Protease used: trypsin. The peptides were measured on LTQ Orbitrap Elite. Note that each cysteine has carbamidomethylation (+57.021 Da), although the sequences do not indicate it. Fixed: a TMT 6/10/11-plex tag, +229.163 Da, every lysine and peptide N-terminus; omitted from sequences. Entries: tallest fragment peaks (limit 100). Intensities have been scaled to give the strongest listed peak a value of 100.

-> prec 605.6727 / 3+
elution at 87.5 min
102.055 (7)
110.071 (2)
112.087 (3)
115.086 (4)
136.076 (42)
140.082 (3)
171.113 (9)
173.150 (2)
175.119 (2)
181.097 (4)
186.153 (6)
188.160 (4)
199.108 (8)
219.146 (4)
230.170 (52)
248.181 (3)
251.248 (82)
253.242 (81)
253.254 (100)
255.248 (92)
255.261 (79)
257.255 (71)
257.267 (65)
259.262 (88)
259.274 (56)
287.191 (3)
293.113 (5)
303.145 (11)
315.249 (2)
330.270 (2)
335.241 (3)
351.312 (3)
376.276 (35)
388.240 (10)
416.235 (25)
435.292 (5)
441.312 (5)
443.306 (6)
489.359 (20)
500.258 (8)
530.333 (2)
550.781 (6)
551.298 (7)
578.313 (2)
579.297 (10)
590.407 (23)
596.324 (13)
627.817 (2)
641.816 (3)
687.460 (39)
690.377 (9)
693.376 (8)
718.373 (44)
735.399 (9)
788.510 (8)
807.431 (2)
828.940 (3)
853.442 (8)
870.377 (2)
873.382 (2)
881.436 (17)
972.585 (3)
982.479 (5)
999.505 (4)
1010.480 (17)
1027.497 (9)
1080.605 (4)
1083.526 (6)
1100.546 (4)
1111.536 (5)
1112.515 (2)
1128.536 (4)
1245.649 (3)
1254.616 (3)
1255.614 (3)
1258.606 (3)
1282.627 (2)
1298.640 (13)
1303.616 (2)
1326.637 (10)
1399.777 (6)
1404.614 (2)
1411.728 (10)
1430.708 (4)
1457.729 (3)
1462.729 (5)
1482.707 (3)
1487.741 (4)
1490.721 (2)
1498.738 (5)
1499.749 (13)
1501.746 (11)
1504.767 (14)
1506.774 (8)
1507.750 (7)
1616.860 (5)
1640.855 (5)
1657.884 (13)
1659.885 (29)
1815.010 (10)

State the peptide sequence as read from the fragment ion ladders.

The precursor sits at m/z 605.6727 with charge 3+, so the neutral mass is 1813.996 Da.

Reading the y ions from the C-terminus, with water plus a proton (19.018) as the start:
y1 376.276: +357.258 = K(+229.16)
y2 489.359: +113.083 = L/I
y3 590.407: +101.048 = T
y4 687.460: +97.053 = P
y5 788.510: +101.050 = T
y7 1080.605: +292.095 = maybe E + Y; order not shown
y9 1399.777: +319.172 = maybe R + Y; order not shown
From the final y ion to the whole peptide (MH+): 415.23 = maybe W, or A + D, or E + G, after taking off the terminal +229.16; order not shown

Start at 1.007 (a proton) and follow the b series from the N-terminus:
b1 287.191: +286.184 = G with the terminal +229.16
b2 416.235: +129.044 = E
b3 579.297: +163.062 = Y
b4 735.399: +156.102 = R
b6 1027.497: +292.098 = maybe E + Y; order not shown

Partial sequence: GEYR{292.098}TPTLK. Leu and Ile weigh the same, so both are written L.

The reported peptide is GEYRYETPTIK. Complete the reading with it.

The gap of 292.098 is YE, calculated 292.106.
Its calculated mass is 1813.998 Da, and the precursor gives 1813.996.

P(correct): 99%
Fragment matches:
imm(E)	102.055
imm(R-NH3)	112.087
imm(Y)	136.076
tag ion	230.170
b1	287.191
y1	376.276
a2	388.240
b2	416.235
y2	489.359
a3	551.298
b3	579.297
y3	590.407
y4	687.460
b4-NH3	718.373
b4	735.399
y5	788.510
b5-NH3	881.436
a6	999.505
b6-NH3	1010.480
b6	1027.497
y7	1080.605
b7-NH3	1111.536
y9	1399.777
p	1815.010